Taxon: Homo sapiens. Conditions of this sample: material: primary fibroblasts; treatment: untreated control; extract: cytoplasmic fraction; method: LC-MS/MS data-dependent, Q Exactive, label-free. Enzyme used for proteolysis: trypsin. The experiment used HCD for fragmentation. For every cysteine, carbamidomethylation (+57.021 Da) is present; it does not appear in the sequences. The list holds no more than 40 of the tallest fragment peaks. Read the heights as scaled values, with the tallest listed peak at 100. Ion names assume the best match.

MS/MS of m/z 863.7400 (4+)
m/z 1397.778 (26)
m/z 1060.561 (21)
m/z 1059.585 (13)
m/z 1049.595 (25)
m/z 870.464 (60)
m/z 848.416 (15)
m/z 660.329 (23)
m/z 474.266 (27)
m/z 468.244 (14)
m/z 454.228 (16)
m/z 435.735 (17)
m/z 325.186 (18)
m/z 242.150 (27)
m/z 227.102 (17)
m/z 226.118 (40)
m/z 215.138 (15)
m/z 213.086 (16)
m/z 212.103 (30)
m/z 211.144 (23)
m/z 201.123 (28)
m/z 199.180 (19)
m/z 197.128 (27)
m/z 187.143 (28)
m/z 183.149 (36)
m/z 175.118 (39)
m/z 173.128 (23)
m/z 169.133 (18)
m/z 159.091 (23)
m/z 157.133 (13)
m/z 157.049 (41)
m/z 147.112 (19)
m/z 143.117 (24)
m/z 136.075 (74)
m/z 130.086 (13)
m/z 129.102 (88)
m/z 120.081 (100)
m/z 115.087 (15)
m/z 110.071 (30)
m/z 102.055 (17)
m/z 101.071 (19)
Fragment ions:
* 175.12 = y1
* 474.27 = y4
* 660.33 = y6
* 870.46 = y8
* 435.74 = y8^2
* 1397.78 = y13
* 129.10 = b2^2
* 242.15 = b6^3
* 1049.60 = b9
* 325.19 = internal VPQ
* 454.23 = internal EVPQ
* 468.24 = internal PIQE
* 101.07 = imm Q
* 102.06 = imm E
* 120.08 = imm F
Suggested sequence: KKPIQEPEVPQIDVPNLKPIFGIPLADAVER as its M+1 isotope, 0.85; alternatively something unlisted, 0.15
Formula: C159H260N40O45; Theoretical neutral mass: 3449.9286 Da; Cleavages seen: 8 of 30; Species: Homo sapiens; Measured neutral mass: 3450.931 Da (M+1 peak); Residues whose order the peaks leave open: P3-E6, P7-V9, P10-K18, P19-I23, P24-L25, A26-D27, A28-E30